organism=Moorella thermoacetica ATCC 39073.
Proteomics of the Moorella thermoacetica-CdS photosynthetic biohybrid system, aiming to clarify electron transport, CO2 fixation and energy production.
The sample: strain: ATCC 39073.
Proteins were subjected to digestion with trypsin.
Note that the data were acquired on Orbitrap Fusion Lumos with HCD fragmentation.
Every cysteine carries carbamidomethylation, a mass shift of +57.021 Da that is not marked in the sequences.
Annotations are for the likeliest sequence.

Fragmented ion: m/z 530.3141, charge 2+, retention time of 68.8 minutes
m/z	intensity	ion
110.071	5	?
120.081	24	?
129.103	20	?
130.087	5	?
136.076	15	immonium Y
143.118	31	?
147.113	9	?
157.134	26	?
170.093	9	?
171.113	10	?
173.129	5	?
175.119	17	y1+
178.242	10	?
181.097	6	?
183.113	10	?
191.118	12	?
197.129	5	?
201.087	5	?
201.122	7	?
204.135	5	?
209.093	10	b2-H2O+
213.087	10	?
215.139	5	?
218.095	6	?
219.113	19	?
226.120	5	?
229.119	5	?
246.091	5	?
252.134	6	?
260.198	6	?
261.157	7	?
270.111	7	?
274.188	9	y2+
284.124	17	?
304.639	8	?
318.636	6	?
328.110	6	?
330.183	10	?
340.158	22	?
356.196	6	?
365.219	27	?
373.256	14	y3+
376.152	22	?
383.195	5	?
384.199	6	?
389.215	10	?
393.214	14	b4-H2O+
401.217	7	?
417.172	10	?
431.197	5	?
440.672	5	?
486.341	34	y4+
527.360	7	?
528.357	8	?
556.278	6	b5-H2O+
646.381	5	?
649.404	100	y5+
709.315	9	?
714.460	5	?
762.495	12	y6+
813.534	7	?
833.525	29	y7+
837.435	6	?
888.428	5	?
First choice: EPAIYLVVR [firm, 99%]
Modified residues: none; Elemental formula: C50H82N12O13; Precursor mass error: +1.1 ppm; Matched intensity: 34%; Backbone bonds with an ion: 7 of 8; Measured neutral mass: 1058.614 Da; Residues the ladder does not order: E1-P2